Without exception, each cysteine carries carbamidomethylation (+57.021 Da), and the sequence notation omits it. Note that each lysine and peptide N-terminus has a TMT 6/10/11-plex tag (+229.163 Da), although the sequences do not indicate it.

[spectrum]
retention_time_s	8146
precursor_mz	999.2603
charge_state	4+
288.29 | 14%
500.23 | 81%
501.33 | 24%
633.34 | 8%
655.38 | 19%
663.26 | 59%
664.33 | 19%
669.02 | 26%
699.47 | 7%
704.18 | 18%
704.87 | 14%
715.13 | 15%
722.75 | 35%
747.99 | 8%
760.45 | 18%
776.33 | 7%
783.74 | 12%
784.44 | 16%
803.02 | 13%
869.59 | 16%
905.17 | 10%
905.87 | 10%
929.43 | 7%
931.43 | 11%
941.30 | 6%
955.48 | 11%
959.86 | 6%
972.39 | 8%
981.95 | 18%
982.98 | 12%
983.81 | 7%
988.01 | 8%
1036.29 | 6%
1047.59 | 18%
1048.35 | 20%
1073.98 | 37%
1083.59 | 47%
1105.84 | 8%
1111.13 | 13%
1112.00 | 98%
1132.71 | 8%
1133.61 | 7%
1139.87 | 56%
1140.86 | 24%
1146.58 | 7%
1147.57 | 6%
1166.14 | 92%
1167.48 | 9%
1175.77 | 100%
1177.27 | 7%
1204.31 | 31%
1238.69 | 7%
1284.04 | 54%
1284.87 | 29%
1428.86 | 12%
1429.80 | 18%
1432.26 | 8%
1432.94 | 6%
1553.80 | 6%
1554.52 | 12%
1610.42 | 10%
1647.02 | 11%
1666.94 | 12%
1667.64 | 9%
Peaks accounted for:
288.29,y2
500.23,y4
501.33,y4 isotope
633.34,b9 2+
663.26,y5
664.33,y5 isotope
669.02,b10 2+
704.87,b11 2+
715.13,y14 2+
747.99,b12 2+
776.33,y6
869.59,b14 2+
905.17,b15 2+
955.48,b16 2+
1047.59,b18 2+
1073.98,b19-H2O 2+
1132.71,y10
1133.61,y10 isotope
1139.87,b20 2+
1166.14,b21-H2O 2+
1284.04,b23 2+
1428.86,y14
Candidates:
* ARPQPDEELAASDQATALALAGCPGAAGGELLYPDLR [good, 90%]
Cleavages seen: 15 of 36; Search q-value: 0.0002; Protein: F-box domain-containing protein (PAPYR_3678, A0ABQ8URD8); Position in protein: 388-424; Measured neutral mass: 3993.012 Da; Order taken from the database: A1-L9, D13-Q14, A17-L18, A19-L20, A21-C23, P24-A27, G28-L31, P34-D35, L36-R37

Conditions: Sample origin: Paratrimastix pyriformis. Experimental condition: material: cells; tmt channels: differential centrifugation subcellular fractions (LOPIT). Proteins were proteolysed with trypsin. Mass spectrometer: Orbitrap Fusion. Fragmentation method: CID. Low-resolution MS/MS; allow 0.5 m/z on fragment masses.